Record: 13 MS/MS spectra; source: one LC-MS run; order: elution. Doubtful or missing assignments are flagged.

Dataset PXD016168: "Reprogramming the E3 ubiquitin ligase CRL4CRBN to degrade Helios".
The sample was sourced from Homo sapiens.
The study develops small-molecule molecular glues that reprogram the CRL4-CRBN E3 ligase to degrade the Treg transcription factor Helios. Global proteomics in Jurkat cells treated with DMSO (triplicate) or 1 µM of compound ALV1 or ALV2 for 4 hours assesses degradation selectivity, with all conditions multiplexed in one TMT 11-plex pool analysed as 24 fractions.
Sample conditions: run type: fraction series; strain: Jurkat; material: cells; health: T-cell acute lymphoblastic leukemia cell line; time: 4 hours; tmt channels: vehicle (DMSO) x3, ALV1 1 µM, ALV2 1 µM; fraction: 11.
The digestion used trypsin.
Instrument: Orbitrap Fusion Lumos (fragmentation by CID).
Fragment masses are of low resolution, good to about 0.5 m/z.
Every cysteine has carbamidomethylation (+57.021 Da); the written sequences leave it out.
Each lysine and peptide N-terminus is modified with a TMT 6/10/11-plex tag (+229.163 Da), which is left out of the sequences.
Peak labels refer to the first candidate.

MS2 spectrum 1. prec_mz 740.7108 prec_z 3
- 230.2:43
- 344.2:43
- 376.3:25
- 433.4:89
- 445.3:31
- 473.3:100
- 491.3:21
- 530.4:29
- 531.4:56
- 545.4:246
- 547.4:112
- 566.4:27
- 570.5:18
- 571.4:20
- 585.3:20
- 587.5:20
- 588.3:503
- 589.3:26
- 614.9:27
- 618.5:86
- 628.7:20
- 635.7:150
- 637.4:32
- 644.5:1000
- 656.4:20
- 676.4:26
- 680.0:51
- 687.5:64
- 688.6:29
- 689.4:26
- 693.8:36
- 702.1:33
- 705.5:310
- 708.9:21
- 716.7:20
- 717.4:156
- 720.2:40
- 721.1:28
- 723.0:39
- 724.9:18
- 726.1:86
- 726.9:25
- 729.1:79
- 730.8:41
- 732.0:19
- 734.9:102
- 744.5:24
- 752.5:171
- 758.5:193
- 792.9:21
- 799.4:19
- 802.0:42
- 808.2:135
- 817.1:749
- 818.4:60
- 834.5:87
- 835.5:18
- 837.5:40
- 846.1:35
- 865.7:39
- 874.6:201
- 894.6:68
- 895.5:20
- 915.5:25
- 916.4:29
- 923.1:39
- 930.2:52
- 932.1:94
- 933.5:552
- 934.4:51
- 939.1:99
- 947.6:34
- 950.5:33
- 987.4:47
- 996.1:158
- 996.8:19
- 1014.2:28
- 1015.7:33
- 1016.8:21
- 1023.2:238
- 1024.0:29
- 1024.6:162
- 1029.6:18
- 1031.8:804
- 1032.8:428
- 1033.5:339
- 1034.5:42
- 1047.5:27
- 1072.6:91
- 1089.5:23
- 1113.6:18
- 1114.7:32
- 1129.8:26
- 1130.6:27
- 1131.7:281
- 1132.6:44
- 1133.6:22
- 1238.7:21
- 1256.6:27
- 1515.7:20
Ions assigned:
mz,ion
344.2,b1+
376.3,y1+
433.4,y2+
445.3,a2+
473.3,b2+
530.4,y3-NH3+
545.4,b7++ or y13+++
547.4,y3+
566.4,y9++
588.3,b3+
589.3,b3+ M+1
618.5,y4+
635.7,y10-H2O++
637.4,b9++
644.5,y10++
687.5,y5-H2O+
688.6,y5-H2O+ M+1
702.1,y11++
705.5,y5+
717.4,b4+
734.9,parent-H2O+++
752.5,y12++
758.5,b11++
802.0,b12++
808.2,y13-H2O++
817.1,y13++
818.4,b5+
834.5,y6+
835.5,y6+ M+1
837.5,b13++
874.6,y14++
894.6,b14++
915.5,b6-H2O+
916.4,b6-NH3+
923.1,b15++
933.5,b6+
934.4,b6+ M+1
939.1,y15++
947.6,y7+
1072.6,b7-NH3+
1089.5,b7+
1114.7,y9-NH3+
1131.7,y9+
1132.6,y9+ M+1
1256.6,b9-NH3+
1515.7,b11+
Hits:
#1 NEDETDRPSLESANGK: 99%
Mods: only the fixed ones; Share of listed intensity explained: 63%; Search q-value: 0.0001; Species: Homo sapiens

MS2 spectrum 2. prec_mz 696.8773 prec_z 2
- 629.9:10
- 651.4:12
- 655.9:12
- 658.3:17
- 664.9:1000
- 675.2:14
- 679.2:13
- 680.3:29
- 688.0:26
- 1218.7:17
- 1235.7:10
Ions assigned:
mz,ion
688.0,parent-H2O++
1218.7,b12+
Hits:
#1 AGSGTGVGAM[+15.9949]LAR: 60%

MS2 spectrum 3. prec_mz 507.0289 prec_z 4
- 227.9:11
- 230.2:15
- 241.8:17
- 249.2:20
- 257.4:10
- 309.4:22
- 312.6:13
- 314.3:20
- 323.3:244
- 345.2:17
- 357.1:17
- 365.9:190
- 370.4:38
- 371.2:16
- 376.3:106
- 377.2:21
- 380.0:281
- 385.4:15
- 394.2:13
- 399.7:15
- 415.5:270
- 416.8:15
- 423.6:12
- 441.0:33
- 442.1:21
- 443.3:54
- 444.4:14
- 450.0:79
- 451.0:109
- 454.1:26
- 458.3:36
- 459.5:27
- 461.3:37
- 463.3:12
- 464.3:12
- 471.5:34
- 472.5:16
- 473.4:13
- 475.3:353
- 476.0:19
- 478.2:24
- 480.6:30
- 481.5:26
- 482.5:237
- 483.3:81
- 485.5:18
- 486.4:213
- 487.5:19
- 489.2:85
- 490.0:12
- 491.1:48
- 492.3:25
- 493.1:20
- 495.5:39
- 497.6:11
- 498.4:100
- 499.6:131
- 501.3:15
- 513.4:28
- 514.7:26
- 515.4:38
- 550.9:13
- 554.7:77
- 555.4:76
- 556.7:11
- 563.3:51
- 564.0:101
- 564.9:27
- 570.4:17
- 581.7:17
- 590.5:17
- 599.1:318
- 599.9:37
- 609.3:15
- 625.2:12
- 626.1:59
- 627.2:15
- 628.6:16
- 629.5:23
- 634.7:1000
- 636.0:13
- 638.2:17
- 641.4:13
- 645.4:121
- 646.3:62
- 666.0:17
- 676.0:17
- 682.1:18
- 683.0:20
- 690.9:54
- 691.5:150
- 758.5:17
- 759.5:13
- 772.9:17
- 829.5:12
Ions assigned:
mz,ion
323.3,b3++
376.3,y1+
377.2,y1+ M+1
380.0,b4++
415.5,b5++
451.0,b6++
482.5,b2+
483.3,b2+ M+1
499.6,y6++
513.4,y2+
599.1,y8++
634.7,y9++
645.4,b3+
646.3,b3+ M+1
Hits:
#1 DHYIAAQVEQQHK: 99%
Mods: only the fixed ones; Share of listed intensity explained: 50%; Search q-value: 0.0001; Species: Homo sapiens

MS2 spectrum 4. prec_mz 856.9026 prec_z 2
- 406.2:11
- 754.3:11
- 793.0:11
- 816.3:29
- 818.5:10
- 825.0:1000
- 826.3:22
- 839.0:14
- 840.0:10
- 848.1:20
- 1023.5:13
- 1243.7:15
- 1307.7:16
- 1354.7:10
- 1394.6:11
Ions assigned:
mz,ion
406.2,y3+
818.5,b5+
1307.7,b9+
Hits:
#1 EAM[+15.9949]IQCSLEACR: 90%
Mods: oxidation on M3; Share of listed intensity explained: 3%; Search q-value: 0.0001; Species: Homo sapiens

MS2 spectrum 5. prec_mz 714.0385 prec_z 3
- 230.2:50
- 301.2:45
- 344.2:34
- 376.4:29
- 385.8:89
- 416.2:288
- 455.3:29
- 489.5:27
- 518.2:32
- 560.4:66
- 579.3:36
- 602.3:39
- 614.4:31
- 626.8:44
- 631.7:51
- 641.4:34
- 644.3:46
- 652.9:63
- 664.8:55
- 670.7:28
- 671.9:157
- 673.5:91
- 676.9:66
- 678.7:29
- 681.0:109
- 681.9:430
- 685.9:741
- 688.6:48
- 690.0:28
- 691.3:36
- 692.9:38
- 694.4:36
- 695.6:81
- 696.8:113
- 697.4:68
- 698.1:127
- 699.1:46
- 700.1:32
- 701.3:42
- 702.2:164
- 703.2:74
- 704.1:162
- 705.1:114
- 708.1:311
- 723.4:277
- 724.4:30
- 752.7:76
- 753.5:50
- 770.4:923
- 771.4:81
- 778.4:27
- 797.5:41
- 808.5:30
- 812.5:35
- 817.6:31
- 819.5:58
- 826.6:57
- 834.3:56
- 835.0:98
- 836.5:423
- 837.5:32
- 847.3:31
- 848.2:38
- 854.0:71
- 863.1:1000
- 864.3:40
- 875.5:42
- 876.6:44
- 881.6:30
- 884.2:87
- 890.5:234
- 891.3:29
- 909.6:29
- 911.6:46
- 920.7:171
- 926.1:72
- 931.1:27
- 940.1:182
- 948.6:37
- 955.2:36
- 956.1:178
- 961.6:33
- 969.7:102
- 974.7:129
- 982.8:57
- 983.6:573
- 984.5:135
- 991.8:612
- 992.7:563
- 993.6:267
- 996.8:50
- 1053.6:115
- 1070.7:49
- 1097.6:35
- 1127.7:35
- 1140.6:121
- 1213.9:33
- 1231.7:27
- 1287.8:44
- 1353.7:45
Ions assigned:
mz,ion
301.2,b1+
344.2,y3-NH3+
385.8,y7++
416.2,b2+
560.4,b4+
652.9,y12++
673.5,y6+
685.9,b11++
708.1,parent-H2O+++
723.4,b5+
724.4,b5+ M+1
770.4,y7+
771.4,y7+ M+1
826.6,b14++
836.5,b6+
837.5,b6+ M+1
863.1,y16++
890.5,b15++
909.6,y8-NH3+
920.7,y17++
940.1,b16++
974.7,b17-H2O++
983.6,b17++ or b7+
1053.6,y10-NH3+ or b8-NH3+
1127.7,b9+
1140.6,y11-NH3+
Hits:
#1 ADSGYLFSGSRPPSQVSR: 99%
Mods: only the fixed ones; Share of listed intensity explained: 51%; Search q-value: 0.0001; Species: Homo sapiens

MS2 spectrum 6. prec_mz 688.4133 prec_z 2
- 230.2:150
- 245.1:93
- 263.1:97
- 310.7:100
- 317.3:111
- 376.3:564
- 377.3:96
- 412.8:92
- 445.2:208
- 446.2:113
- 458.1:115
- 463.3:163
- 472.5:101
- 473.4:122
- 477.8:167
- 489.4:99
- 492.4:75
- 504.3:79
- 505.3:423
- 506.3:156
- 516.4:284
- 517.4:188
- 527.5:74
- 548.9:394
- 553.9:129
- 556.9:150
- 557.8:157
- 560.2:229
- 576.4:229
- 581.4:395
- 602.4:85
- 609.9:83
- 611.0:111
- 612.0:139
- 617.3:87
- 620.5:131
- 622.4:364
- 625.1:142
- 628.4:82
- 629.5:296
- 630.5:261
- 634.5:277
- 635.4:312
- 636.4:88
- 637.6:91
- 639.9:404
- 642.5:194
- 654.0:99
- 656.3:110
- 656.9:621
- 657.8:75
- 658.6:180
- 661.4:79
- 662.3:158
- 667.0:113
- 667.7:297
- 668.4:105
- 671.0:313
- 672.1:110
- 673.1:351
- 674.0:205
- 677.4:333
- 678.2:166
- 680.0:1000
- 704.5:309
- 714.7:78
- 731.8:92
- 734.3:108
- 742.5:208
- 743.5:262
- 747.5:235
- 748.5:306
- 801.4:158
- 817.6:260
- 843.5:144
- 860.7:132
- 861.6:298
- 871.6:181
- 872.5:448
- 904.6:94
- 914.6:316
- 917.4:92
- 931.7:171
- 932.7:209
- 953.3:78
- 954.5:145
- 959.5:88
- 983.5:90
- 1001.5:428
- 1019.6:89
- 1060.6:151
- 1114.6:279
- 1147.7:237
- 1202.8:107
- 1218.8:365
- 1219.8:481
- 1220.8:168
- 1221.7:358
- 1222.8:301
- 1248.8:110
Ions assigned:
mz,ion
317.3,b1+
376.3,y1+
377.3,y1+ M+1
445.2,b2+
505.3,y2+
506.3,y2+ M+1
516.4,b3+
629.5,b4+
634.5,y3+
714.7,a5+
742.5,b5+
747.5,y4+
860.7,y5+
871.6,b6+
931.7,y6+
983.5,b7-NH3+
Hits:
#1 SQALLEEK: 99%
Mods: only the fixed ones; Share of listed intensity explained: 17%; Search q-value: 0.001; Species: Homo sapiens

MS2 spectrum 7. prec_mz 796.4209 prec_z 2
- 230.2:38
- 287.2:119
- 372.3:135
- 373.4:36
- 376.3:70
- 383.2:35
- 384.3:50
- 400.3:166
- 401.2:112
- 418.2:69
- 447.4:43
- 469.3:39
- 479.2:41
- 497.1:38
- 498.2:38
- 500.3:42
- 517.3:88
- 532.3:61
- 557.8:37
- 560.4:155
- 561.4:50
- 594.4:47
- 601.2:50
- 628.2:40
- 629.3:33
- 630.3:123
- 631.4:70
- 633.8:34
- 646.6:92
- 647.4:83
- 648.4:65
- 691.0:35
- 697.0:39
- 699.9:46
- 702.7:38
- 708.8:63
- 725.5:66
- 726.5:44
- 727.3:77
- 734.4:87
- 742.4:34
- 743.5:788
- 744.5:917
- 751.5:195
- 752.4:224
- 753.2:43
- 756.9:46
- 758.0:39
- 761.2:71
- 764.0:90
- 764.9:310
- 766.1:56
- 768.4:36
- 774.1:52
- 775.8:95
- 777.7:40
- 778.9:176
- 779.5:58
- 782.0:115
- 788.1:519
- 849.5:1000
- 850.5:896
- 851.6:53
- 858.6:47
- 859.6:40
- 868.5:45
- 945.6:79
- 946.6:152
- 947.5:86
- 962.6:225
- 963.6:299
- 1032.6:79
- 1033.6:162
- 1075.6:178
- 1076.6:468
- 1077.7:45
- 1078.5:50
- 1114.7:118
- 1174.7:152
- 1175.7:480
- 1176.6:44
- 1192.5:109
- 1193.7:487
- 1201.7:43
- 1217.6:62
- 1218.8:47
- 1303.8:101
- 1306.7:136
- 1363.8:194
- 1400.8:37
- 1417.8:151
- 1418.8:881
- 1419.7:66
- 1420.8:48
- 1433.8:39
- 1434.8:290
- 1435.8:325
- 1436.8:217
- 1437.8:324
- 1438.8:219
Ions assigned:
mz,ion
287.2,b1+
372.3,a2+
400.3,b2+ or y3-H2O+
418.2,y3+
500.3,y4-NH3+
517.3,y4+
532.3,a3+
560.4,b3+
561.4,b3+ M+1
647.4,b4+
725.5,y6-H2O+
734.4,b5+
743.5,y6+
849.5,b6+
858.6,y7+
945.6,y8+
962.6,b7+
1032.6,y9+
1075.6,b8+
1174.7,b9+
1192.5,y10+
1400.8,b11-NH3+
1417.8,b11+
Hits:
#1 GICSSDILVQDR: 99%
Mods: only the fixed ones; Share of listed intensity explained: 26%; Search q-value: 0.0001; Species: Homo sapiens

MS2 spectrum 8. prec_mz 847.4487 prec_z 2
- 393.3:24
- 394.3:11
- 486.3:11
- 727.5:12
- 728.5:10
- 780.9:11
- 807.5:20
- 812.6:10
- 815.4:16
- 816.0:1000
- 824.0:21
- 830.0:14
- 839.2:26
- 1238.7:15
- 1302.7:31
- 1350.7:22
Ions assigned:
mz,ion
393.3,y3+
486.3,b2+
727.5,b4+
Hits:
#1 QQLQLM[+15.9949]AQDAFR: 90%
Mods: oxidation on M6; Share of listed intensity explained: 4%; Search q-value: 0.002; Species: Homo sapiens

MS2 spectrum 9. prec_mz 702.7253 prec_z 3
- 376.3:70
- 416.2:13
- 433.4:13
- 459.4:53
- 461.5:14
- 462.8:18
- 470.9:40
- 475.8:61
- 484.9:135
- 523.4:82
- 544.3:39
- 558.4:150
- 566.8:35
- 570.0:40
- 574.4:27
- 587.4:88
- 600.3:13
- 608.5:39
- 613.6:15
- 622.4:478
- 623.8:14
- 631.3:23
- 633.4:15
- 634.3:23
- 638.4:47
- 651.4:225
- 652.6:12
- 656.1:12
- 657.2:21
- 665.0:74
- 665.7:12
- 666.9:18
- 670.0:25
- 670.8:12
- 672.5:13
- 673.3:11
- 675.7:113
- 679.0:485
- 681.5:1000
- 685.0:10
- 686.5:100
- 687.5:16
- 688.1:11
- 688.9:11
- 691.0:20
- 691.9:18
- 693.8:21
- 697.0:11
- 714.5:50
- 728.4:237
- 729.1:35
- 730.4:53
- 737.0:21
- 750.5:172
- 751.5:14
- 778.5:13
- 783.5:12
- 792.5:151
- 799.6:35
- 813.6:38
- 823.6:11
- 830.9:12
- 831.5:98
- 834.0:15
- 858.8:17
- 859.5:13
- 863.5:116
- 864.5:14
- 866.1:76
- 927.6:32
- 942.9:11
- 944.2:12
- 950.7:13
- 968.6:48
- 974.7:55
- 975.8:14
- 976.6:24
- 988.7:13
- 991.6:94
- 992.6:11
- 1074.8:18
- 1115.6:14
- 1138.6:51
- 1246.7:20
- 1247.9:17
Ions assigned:
mz,ion
376.3,y1+
475.8,b7-H2O++
484.9,b7++
523.4,y2+
558.4,b8++
570.0,y7++
574.4,b3+
622.4,b9++
631.3,b4+
634.3,y3-NH3+
638.4,y8++
651.4,y3+
652.6,y3+ M+1
670.0,b10-H2O++
679.0,b10++
728.4,b11++
730.4,b5+
750.5,y4+
751.5,y4+ M+1
792.5,b12++
831.5,b6+
863.5,y5+
864.5,y5+ M+1
866.1,b13++
968.6,b7+
974.7,y6-NH3+
975.8,y6-NH3+ M+1
991.6,y6+
992.6,y6+ M+1
1138.6,y7+
Hits:
#1 CAIGVTHFQLVQM[+15.9949]K: 99%
Mods: oxidation on M13; Share of listed intensity explained: 57%; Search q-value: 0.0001; Species: Homo sapiens

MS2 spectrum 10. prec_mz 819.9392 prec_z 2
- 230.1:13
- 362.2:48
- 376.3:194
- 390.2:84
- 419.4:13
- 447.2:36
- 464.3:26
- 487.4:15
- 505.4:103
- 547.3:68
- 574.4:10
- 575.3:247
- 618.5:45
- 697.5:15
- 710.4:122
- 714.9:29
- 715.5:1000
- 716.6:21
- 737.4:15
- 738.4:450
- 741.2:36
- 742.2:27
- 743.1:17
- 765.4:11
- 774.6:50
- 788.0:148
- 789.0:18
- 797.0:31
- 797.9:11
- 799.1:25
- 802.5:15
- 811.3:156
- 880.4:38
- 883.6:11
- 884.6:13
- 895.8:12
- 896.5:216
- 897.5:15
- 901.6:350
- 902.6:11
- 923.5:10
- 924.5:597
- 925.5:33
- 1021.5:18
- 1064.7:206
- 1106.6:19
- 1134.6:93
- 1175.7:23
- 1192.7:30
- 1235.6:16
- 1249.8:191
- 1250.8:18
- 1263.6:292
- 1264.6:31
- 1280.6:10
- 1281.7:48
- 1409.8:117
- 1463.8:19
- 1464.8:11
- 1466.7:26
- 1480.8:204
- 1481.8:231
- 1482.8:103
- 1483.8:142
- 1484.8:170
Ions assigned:
mz,ion
362.2,a1+
376.3,y1+
390.2,b1+
447.2,b2+
505.4,y2+
547.3,a3+
575.3,b3+
618.5,y3+
710.4,a4+
715.5,y4+
716.6,y4+ M+1
738.4,b4+
811.3,parent-H2O++
896.5,a5+
901.6,y5+
902.6,y5+ M+1
924.5,b5+
925.5,b5+ M+1
1064.7,y6+
1134.6,b7+
1175.7,y7-NH3+
1192.7,y7+
1249.8,y8+
1250.8,y8+ M+1
1263.6,b8+
1264.6,b8+ M+1
Hits:
#1 CGQYWPLEK: 99%
Mods: only the fixed ones; Share of listed intensity explained: 73%; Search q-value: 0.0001; Species: Homo sapiens

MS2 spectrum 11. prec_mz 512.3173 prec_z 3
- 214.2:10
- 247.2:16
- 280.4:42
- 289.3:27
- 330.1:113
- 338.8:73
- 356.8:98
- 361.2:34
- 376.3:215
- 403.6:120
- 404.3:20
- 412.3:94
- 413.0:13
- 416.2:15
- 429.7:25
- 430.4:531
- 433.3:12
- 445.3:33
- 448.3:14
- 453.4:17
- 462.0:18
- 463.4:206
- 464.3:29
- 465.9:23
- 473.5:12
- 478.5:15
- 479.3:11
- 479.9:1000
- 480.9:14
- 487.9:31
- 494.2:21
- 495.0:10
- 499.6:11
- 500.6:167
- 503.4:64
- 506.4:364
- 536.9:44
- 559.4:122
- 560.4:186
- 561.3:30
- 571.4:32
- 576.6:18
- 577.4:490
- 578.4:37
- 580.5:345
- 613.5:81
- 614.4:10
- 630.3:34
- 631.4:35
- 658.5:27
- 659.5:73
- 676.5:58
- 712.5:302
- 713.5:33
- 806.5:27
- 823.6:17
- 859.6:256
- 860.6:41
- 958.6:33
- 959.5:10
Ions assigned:
mz,ion
289.3,y3++
338.8,y4++
356.8,b5++
376.3,y1+
403.6,y5-H2O++
412.3,y5++
430.4,b6++
445.3,y2-H2O+
463.4,y2+
464.3,y2+ M+1
479.9,b7++
506.4,parent-H2O+++
536.9,b8++
559.4,y3-H2O+
560.4,y3-NH3+
561.3,y3-NH3+ M+1
571.4,b9-H2O++
577.4,y3+
578.4,y3+ M+1
580.5,b9++
613.5,b4+
614.4,b4+ M+1
658.5,y4-H2O+
659.5,y4-NH3+
676.5,y4+
712.5,b5+
713.5,b5+ M+1
806.5,y5-NH3+
823.6,y5+
859.6,b6+
860.6,b6+ M+1
958.6,b7+
959.5,b7+ M+1
Hits:
#1 NVGLVFVNSK: 99%
Mods: only the fixed ones; Share of listed intensity explained: 86%; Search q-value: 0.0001; Species: Homo sapiens

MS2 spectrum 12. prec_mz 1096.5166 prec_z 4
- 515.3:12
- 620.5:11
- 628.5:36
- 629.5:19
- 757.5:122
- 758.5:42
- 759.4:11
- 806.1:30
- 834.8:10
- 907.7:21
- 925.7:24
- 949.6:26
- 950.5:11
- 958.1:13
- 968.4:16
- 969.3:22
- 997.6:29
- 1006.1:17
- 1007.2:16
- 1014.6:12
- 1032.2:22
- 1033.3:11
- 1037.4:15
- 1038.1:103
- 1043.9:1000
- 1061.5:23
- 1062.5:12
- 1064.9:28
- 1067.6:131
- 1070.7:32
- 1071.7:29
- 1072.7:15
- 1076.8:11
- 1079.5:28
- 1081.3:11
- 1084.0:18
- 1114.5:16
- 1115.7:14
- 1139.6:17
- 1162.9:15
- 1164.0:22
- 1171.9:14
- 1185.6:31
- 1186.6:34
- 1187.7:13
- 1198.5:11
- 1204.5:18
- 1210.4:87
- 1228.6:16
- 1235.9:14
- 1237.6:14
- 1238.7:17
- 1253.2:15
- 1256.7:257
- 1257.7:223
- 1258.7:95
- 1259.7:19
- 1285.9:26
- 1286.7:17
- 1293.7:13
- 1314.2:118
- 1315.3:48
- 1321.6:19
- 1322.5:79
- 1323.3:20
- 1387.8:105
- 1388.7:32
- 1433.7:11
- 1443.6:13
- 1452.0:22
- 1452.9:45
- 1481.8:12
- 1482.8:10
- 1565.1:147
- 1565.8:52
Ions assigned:
mz,ion
628.5,b4+
629.5,b4+ M+1
757.5,b5+
758.5,b5+ M+1
949.6,y12++
1185.6,b9+
1256.7,b10+
1257.7,b10+ M+1
Hits:
#1 EGVIEPDTDAPQEM[+15.9949]GDENAEITEEMMDQANDKK: 65%
#2 EGVIEPDTDAPQEMGDENAEITEEMM[+15.9949]DQANDKK: 15%
#3 EGVIEPDTDAPQEMGDENAEITEEM[+15.9949]MDQANDKK: 10%
Species: Homo sapiens

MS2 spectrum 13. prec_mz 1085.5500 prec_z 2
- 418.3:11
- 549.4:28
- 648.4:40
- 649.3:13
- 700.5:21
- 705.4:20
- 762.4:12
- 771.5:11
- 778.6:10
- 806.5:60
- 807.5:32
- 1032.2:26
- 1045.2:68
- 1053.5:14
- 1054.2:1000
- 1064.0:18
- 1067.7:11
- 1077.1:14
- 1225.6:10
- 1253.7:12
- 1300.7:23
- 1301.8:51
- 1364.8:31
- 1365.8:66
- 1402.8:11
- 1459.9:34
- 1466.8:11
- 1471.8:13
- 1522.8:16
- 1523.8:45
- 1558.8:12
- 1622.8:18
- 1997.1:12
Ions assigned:
mz,ion
418.3,b2+
549.4,b3+
648.4,b4+
649.3,b4+ M+1
700.5,y6+
705.4,b5+
771.5,y7+
806.5,b6+
807.5,b6+ M+1
1364.8,y11+
Hits:
#1 STMVGTPYWM[+15.9949]APEVVTR: 90%
Mods: oxidation on M10; Share of listed intensity explained: 15%; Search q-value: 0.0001